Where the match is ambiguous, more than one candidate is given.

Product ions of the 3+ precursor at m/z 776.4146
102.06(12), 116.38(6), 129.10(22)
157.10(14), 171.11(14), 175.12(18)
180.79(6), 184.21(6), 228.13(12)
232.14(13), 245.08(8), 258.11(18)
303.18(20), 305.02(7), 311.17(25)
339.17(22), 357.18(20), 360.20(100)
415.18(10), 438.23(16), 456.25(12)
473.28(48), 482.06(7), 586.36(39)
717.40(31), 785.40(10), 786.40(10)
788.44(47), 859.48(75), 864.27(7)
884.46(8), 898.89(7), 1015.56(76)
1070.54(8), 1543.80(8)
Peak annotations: 175.12 (y1 +R) | 232.14 (y2 +G) | 303.18 (y3 +A) | 360.20 (y4 +G) | 473.28 (y5 +L) | 586.36 (y6 +L) | 717.40 (y7 +M) | 788.44 (y8 +A) | 859.48 (y9 +A) | 1015.56 (y11 +GV) | 258.11 (b3 +EAG) | 357.18 (b4 +V) | 456.25 (b5 +V) | 785.40 (b8 +SEI) | 884.46 (b9 +V) | 1070.54 (b11 +AD) | 339.17 (b4-H2O) | 438.23 (b5-H2O) | 102.06 (a1) | 129.10 (internal GV-CO) | 157.10 (internal GV) | 171.11 (internal VA) | 228.13 (internal AGV) | 245.08 (internal DE) | 415.18 (internal VADE)
Best hit: EAGVVSEIVADEIGVAAMLLGAGR - 0.99
Mods: none; Chemical formula: C100H171N27O34S; Calculated monoisotopic mass: 2326.2202 Da; Bonds covered: 16 of 23; Protein's organism: Bacillus subtilis; Measured neutral mass: 2326.222 Da

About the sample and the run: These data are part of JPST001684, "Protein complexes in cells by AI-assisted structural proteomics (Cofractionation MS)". Organism of origin: Bacillus subtilis subsp. subtilis str. 168. Sample details: strain: 168. Peptides were produced with trypsin as the protease. Spectra were acquired on Q Exactive.